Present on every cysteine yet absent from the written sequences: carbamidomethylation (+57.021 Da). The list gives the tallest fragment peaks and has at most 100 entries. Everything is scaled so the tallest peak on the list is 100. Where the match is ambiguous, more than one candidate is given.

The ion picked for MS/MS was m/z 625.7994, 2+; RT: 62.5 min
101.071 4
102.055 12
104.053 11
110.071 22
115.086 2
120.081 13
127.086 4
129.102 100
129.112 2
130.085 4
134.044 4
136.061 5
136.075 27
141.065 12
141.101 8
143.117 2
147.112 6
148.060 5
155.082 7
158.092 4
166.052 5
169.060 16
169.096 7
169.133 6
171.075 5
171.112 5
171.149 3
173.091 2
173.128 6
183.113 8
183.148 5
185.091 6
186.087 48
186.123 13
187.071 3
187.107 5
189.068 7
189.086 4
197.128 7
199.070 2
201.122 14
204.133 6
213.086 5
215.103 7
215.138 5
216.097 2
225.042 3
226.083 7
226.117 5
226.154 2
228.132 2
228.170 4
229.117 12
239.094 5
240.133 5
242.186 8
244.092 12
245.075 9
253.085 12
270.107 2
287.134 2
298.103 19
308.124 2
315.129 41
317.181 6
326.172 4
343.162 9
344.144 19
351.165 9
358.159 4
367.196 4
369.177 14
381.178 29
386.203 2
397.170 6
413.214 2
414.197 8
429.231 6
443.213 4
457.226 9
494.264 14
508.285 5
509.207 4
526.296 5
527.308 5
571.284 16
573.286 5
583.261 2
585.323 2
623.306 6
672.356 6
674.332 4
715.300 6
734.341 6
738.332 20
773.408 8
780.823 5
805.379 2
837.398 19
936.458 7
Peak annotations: 166.05: y1 +M[Oxidation] | 253.09: y2 +S | 381.18: y3 +K | 494.26: y4 +I | 623.31: y5 +E | 738.33: y6 +D | 837.40: y7 +V | 936.46: y8 +V | 186.09: b2 +AN | 315.13: b3 +E | 414.20: b4 +V | 189.09: y2-CH4SO | 317.18: y3-CH4SO | 674.33: y6-CH4SO | 169.06: b2-NH3 | 298.10: b3-NH3 | 397.17: b4-NH3 | 158.09: a2 | 287.13: a3 | 386.20: a4 | 343.16: int. NEV | 344.14: int. VDE | 358.16: int. DEI | 443.21: int. EVVD | 457.23: int. VDEI | 102.06: immonium E | 104.05: immonium M
Putative peptide: ANEVVDEIKSM[Oxidation]
Est. probability: 0.99
Precursor mass error: -1.4 ppm | Matched intensity: 38% | Bonds covered: 9 of 10 | Protein: 3-oxoacyl-[acyl-carrier-protein] reductase FabG (fabG, P51831) | Organism: Bacillus subtilis | Specificity: one end was not made by the enzyme | Residues whose order the peaks leave open: A1-N2

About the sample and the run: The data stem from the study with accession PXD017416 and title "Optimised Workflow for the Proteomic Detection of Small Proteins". The sample was sourced from Bacillus subtilis subsp. subtilis str. 168. Recorded for this sample: strain: 168 trp+; material: cells (intracellular proteins); extract: Lys-C digest; method: Q Exactive, HCD. The data were collected using HCD fragmentation.